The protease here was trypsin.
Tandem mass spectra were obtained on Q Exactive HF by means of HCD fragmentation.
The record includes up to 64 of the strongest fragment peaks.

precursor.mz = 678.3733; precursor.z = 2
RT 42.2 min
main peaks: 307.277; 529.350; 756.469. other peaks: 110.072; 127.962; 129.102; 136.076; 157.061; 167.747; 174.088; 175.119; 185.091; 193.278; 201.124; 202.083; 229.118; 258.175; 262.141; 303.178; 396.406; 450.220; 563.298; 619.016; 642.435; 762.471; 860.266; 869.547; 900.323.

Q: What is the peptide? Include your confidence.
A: NSGNNLNLLIQR (confidence 99%)

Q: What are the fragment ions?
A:
* 174.088 = a2
* 175.119 = y1
* 202.083 = b2
* 303.178 = y2
* 529.350 = y4
* 642.435 = y5
* 756.469 = y6
* 869.547 = y7

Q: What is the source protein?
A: Putative z band alternatively spliced pdz-motif protein 66 (V5I225), residues 78 to 89 (shared; other genes: 4).